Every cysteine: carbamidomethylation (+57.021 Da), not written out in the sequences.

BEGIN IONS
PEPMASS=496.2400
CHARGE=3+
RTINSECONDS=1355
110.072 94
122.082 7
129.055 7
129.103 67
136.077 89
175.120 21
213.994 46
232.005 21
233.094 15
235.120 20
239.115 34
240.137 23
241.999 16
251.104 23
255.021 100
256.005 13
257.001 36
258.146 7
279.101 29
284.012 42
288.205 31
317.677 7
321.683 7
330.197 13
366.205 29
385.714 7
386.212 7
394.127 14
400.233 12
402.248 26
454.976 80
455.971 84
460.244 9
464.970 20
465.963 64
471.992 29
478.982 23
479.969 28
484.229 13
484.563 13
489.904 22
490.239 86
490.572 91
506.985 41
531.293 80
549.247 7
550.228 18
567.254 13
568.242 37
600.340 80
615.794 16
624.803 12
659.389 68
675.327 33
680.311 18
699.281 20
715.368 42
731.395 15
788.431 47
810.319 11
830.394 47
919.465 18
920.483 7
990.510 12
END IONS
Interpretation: HTQ[Deamidated]EAMEKENLR (prob. 0.99)
Elemental formula: C60H99N19O23S
Precursor error: +6.7 ppm
Share of listed intensity explained: 38%
Backbone bonds with an ion: 10 of 11
Species: Homo sapiens
Observed mass: 1485.698 Da
Stretches of unproven order: Q3-E4
Ion assignments: y1 +R (175.12), y2 +L (288.21), y3 +N (402.25), y4 +E (531.29), y5 +K (659.39), y5^2+ (330.20), y6 +E (788.43), y7 +M (919.47), y7^2+ (460.24), y8 +A (990.51), y10^2+ +Q[Deamidated]E (624.80), y11^2+ +T (675.33), b2 +HT (239.12), b5 +Q[Deamidated]EA (568.24), b6 +M (699.28), y5-17^2+ (321.68), y6-18^2+ (385.71), y10-18^2+ (615.79), b5-18 (550.23), b7-18 (810.32), precursor-18^3+ (490.24), imm H (110.07), precursor-18^3+ isotope (490.57)

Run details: Source organism: Homo sapiens. The sample was digested using trypsin. Tandem mass spectra were obtained by HCD.